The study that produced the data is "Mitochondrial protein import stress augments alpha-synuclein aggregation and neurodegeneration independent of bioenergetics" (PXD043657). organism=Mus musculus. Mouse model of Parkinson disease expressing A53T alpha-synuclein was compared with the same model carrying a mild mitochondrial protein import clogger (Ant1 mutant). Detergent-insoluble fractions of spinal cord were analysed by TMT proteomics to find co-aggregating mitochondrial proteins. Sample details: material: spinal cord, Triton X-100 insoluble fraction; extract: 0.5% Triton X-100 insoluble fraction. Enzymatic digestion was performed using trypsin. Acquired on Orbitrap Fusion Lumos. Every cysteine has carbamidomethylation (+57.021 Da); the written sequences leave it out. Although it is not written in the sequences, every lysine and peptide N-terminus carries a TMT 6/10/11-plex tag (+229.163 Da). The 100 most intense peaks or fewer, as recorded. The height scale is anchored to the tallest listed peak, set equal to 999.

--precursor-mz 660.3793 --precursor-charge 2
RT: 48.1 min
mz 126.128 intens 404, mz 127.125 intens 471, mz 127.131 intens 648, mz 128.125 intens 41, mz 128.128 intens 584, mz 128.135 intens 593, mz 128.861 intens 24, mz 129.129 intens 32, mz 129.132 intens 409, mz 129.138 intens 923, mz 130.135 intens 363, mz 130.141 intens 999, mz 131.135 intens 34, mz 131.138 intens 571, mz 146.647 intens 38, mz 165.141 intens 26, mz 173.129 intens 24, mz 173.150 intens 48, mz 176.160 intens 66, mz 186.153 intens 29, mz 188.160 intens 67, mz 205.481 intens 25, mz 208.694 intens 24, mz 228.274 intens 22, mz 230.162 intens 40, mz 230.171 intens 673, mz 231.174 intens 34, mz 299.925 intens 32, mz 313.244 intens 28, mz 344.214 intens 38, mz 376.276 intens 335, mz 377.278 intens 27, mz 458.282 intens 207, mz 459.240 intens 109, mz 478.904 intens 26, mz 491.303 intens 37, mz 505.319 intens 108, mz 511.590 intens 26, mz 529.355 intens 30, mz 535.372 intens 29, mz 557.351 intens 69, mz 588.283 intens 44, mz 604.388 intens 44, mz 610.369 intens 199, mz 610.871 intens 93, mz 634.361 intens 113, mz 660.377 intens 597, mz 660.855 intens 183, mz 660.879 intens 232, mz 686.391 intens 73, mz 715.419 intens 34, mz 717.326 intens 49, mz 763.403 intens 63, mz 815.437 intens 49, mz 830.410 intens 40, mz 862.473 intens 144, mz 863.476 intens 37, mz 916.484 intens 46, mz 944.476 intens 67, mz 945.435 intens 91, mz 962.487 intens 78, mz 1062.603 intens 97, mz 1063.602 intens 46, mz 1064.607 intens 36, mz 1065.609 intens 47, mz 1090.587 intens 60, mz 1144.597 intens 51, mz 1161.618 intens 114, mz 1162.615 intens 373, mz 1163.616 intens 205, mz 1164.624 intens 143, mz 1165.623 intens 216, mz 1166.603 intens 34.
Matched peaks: 376.276 = y(1) +K, 505.319 = y(2) +E, 634.361 = y(3) +E, 763.403 = y(4) +E, 862.473 = y(5) +V, 458.282 = b(2) +EV, 557.351 = b(3) +V, 686.391 = b(4) +E, 815.437 = b(5) +E, 944.476 = b(6) +E, 529.355 = a(3), 916.484 = a(6), 660.377 = prec^2+, 230.171 = intact tag, 126.128 = reporter, 127.125 = reporter, 127.131 = reporter, 128.125 = reporter, 128.128 = reporter, 128.135 = reporter, 129.129 = reporter, 129.132 = reporter, 129.138 = reporter, 130.135 = reporter, 130.141 = reporter, 131.135 = reporter, 131.138 = reporter, 231.174 = intact tag 13C, 377.278 = y(1) 13C, 660.879 = prec^2+ 13C, 863.476 = y(5) 13C
Best candidate: EVVEEEK [99%]
Modified residues: only the fixed ones
Chemical formula: C52[13C]8H100N10[15N]2O20
Calculated mass: 1318.7386 Da
Error: +4.1 ppm
Cleavages seen: 5 of 6
From protein: Myosin-binding protein C, fast-type (Mybpc2, Q5XKE0)